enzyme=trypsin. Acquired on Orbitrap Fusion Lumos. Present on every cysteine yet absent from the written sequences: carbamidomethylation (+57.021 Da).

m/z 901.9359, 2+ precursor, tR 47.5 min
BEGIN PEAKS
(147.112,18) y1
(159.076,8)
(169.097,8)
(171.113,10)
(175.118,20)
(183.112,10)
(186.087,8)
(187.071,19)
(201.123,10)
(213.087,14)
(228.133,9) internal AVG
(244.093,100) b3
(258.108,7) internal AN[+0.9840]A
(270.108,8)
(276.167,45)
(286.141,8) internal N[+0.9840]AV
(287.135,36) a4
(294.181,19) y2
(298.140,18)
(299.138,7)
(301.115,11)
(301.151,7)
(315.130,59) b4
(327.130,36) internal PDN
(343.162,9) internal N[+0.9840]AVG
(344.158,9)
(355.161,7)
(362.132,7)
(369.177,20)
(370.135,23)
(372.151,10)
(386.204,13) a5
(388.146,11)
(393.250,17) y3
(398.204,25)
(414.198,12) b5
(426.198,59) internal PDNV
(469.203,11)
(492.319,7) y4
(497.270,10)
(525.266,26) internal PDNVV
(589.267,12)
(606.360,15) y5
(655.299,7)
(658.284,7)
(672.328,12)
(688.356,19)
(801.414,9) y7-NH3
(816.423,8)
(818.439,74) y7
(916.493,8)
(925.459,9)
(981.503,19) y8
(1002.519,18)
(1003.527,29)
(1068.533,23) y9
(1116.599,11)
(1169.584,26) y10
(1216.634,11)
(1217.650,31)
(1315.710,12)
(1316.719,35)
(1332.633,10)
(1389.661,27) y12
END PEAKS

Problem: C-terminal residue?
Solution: Lysine, written K.

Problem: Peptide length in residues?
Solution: Its length is 17 residues.

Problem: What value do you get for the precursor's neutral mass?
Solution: The expression (m/z − 1.00728) × 2 evaluates to 1801.857 Da.

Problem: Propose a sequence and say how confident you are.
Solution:
- GAN[+0.9840]AVGYTSYPDNVVFK - confident

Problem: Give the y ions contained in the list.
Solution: y1, y2, y3, y4, y5, y7, y8, y9, y10 and y12.

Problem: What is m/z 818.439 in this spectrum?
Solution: The peak at m/z 818.439 is assigned to y7, which represents the last 7 residues (PDNVVFK), charge 1+.